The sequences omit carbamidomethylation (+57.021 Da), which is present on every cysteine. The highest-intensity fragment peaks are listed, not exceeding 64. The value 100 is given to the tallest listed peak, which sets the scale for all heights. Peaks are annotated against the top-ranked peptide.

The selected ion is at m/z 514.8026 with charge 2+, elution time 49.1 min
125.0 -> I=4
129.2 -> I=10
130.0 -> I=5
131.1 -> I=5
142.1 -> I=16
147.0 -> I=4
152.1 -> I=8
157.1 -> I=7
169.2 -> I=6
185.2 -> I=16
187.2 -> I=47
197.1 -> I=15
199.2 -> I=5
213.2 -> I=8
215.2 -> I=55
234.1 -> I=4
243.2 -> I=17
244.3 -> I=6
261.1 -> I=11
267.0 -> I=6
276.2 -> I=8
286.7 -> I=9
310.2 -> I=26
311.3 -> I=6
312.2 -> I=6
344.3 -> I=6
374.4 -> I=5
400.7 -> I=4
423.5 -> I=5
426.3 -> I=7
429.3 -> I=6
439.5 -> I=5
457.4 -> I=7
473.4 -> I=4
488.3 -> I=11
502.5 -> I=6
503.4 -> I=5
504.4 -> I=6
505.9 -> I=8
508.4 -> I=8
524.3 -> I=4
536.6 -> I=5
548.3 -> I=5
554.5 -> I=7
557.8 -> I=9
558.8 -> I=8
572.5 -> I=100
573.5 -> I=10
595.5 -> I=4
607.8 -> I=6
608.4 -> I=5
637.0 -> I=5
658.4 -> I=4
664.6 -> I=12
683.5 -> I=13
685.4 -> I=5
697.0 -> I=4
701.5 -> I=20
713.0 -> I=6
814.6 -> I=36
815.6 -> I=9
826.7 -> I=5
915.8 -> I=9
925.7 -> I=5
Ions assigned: y1 +K (147.0) | y2 +N (261.1) | y3 +L (374.4) | y5 +PT (572.5) | y5^2+ (286.7) | y6 +E (701.5) | y7 +L (814.6) | y8 +T (915.8) | b2 +LT (215.2) | y1-18 (129.2) | y2-18 (243.2) | y6-18 (683.5) | b2-18 (197.1) | b3-18 (310.2) | b4-18 (439.5) | a2 (187.2) | parent-18^2+ (505.9) | y5 M+1 (573.5) | y7 M+1 (815.6)
Candidate peptides:
- LTLEPTLNK: firm, 99%
Chemical formula: C46H81N11O15
Theoretical neutral mass: 1027.5914 Da
Error: -0.7 ppm
Observed mass: 1027.591 Da
Order taken from the database: P5-T6

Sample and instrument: Derived from Methylorubrum extorquens PA1. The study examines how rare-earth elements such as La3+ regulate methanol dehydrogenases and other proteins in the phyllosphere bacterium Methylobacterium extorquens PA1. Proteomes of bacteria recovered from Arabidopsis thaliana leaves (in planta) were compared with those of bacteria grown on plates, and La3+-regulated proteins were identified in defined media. Conditions of this sample: strain: PA1; material: bacterial cells. The proteins had been digested by trypsin. Fragmentation was carried out by HCD, with Orbitrap Fusion as the instrument. Fragment tolerance: 0.5 m/z.